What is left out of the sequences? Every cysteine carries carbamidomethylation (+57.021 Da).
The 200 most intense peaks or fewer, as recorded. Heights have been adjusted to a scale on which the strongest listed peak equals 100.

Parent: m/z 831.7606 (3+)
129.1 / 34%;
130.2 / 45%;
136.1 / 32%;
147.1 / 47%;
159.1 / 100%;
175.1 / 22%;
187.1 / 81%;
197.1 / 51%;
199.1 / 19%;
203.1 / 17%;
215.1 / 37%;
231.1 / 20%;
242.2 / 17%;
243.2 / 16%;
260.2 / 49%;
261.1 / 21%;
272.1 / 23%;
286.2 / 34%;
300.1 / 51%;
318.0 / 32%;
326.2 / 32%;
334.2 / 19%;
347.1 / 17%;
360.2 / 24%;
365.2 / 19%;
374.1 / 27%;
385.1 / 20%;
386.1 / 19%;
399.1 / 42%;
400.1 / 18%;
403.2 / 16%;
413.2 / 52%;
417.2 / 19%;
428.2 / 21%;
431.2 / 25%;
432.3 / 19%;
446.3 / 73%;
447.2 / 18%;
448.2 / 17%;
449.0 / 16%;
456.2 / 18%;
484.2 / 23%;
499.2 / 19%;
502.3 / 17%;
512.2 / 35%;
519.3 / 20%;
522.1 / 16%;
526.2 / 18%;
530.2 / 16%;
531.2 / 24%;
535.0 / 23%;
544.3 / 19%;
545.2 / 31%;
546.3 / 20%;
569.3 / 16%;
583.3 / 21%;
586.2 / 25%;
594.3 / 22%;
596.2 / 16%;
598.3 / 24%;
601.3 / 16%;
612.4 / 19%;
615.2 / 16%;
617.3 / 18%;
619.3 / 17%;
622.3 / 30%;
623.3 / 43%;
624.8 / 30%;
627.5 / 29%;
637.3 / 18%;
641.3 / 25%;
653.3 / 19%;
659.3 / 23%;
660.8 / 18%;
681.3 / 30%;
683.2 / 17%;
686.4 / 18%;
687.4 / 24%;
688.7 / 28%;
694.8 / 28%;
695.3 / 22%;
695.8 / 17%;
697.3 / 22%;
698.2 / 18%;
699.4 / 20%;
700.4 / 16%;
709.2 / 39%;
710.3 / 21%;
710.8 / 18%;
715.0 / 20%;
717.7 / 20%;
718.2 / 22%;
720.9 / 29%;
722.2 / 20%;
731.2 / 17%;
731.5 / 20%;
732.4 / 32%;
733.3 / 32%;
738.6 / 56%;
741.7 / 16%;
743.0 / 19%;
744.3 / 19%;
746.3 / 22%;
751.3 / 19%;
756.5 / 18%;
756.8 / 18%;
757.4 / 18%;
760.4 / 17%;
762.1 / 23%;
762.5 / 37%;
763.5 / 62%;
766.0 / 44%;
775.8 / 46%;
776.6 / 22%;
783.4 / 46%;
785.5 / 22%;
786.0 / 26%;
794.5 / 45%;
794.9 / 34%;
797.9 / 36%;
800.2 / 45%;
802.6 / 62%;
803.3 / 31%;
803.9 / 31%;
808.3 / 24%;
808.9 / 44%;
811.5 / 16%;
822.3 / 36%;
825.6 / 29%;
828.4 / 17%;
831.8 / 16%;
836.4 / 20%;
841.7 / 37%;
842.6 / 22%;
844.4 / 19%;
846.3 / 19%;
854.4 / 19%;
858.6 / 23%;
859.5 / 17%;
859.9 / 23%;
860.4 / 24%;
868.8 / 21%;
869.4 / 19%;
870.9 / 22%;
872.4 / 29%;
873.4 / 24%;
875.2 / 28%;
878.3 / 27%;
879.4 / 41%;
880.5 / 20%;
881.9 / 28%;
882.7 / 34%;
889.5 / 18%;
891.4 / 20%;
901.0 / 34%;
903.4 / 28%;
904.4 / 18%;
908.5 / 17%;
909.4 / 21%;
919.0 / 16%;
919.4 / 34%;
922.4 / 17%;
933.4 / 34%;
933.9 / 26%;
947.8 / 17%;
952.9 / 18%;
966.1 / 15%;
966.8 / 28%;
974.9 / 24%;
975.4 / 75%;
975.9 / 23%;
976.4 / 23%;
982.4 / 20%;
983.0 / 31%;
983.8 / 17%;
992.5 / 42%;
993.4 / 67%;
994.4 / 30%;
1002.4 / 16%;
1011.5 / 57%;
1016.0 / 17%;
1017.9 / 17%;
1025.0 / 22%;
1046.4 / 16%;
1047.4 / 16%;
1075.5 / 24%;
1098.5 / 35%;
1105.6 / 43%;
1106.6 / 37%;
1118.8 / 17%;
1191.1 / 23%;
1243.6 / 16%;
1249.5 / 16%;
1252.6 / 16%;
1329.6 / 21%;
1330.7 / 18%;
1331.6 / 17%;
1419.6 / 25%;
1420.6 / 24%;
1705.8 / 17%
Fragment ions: {"147.1": "y1 +K", "260.2": "y2 +L", "446.3": "y3 +W", "545.2": "y4 +V", "731.5": "y6 +GE", "992.5": "y8 +NF", "1105.6": "y9 +L", "1329.6": "y11 +SH", "811.5": "y13^2 +EY", "868.8": "y14^2 +D", "933.4": "y15^2 +K", "983.0": "y16^2 +V", "1075.5": "y18^2 +SV", "215.1": "b2 +IT", "431.2": "b4 +ES", "530.2": "b5 +V", "872.4": "b8 +VKD", "694.8": "b12^2", "751.3": "b13^2 +L", "808.9": "b14^2 +N", "881.9": "b15^2 +F", "974.9": "b17^2 +GE", "783.4": "b20^3 +VWL", "129.1": "y1-H2O", "242.2": "y2-H2O", "197.1": "b2-H2O", "413.2": "b4-H2O", "512.2": "b5-H2O", "187.1": "a2", "136.1": "immonium Y", "159.1": "immonium W", "447.2": "y3 isotope", "1106.6": "y9 isotope", "1330.7": "y11 isotope"}
First choice: ITESVVKDEYSHLNFGEVWLK (99%)
Modifications: none; Error: +0.5 ppm; Share of listed intensity explained: 23%; Bond coverage: 16 of 20; Source protein: Aldehyde decarbonylase (Tery_2280, Q112R8); Residues: 156-176; Taxon: Trichodesmium erythraeum; Precursor neutral mass: 2492.260 Da; Residues whose order the peaks leave open: I1-T2, E9-Y10, S11-H12, G16-E17

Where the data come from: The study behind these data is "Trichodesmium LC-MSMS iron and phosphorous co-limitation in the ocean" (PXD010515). Organism of origin: Trichodesmium erythraeum IMS101. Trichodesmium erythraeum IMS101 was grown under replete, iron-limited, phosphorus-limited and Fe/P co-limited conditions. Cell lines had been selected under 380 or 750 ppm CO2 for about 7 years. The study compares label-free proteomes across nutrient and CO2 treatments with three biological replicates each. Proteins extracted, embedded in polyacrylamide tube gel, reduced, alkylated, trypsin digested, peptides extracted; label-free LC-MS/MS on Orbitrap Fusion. Sample conditions: strain: IMS101. Cleaved with trypsin. Acquired on Orbitrap Fusion. MS2 resolution: low (0.5 m/z tolerance).